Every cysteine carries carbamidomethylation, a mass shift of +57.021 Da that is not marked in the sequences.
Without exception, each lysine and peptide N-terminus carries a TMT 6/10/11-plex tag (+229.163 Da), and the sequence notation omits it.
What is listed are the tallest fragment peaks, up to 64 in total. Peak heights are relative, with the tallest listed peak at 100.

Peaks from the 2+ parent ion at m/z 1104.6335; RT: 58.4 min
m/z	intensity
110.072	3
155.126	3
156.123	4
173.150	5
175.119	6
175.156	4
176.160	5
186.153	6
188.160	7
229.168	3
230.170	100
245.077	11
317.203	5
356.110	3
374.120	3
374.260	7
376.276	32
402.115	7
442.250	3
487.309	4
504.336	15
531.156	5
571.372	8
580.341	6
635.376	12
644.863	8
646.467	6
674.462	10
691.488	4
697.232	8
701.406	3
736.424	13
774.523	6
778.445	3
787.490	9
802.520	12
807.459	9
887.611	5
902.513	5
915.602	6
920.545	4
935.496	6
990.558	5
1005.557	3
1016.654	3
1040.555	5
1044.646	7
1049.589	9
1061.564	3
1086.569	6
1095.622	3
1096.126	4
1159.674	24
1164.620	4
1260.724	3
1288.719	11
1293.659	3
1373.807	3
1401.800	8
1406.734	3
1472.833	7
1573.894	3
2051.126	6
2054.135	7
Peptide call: SKQLEDELATMQK
Match probability: 99%
Modified residues: only the fixed ones
Chemical formula: C87[13C]12H169N20[15N]3O30S
Theoretical neutral mass: 2207.2440 Da
Precursor mass error: +3.8 ppm
Share of listed intensity explained: 72%
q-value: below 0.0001
Peaks accounted for: y1 = 376.28; y2 = 504.34; y3 = 635.38; y4 = 736.42; y5 = 807.46; y6 = 920.55; y7 = 1049.59; y8 = 1164.62; y9 = 1293.66; y10 = 1406.73; b1 = 317.20; b2 = 674.46; b3 = 802.52; b4 = 915.60; b5 = 1044.65; b6 = 1159.67; b6++ = 580.34; b7 = 1288.72; b7++ = 644.86; b8 = 1401.80; b8++ = 701.41; b9 = 1472.83; b10 = 1573.89; y2-NH3 = 487.31; b10-H2O++ = 778.45; a2 = 646.47; a3 = 774.52; a4 = 887.61; a5 = 1016.65; a7 = 1260.72; a8 = 1373.81; parent-H2O++ = 1095.62; parent-NH3++ = 1096.13; internal-ED = 245.08; internal-EDE-H2O = 356.11; internal-EDE = 374.12; tag ion = 230.17

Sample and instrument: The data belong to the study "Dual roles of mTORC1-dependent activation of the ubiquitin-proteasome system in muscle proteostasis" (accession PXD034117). Material from Mus musculus was analysed. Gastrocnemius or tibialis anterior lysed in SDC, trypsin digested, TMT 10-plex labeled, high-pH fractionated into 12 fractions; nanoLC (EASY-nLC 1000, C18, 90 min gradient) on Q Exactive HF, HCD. The sample: material: skeletal muscle. The protease here was trypsin. The instrument was Q Exactive HF.